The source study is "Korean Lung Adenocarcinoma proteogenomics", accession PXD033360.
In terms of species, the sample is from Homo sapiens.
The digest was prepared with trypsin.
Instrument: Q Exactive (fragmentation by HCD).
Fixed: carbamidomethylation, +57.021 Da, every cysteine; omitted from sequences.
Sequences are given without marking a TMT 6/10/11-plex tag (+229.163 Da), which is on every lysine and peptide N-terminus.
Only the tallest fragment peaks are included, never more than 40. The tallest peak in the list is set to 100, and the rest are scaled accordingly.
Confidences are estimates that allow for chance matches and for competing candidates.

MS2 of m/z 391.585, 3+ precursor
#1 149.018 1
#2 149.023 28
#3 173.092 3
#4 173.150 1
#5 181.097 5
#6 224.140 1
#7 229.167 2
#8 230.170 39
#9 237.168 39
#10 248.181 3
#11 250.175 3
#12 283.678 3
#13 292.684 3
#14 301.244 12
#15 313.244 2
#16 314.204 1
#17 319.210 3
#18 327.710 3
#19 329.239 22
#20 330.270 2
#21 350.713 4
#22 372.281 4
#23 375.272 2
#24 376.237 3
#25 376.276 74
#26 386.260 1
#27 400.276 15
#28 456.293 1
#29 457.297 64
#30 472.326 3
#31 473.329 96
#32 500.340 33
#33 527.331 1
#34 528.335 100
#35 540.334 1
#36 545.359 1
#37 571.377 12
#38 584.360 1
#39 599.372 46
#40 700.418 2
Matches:
1) VAGAATPK (confidence 99%)
Mods: only the fixed ones
Chemical formula: C47[13C]8H95N11[15N]2O14
Share of listed intensity explained: 88%
Cleavages seen: 7 of 7
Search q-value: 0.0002
Protein match: Histone H1.3 (H1-3, P16402)
Residues: 142-149
Order taken from the database: none
Fragment matches: 528.335 [b4], 473.329 [y2], 376.276 [y1], 457.297 [b3], 599.372 [b5], 230.170 [cleaved tag], 237.168 [y2++], 500.340 [a4], 329.239 [b1], 400.276 [b2], 301.244 [a1], 571.377 [a5], 372.281 [a2], 173.092 [internal-AT], 700.418 [b6], 314.204 [y4-H2O++]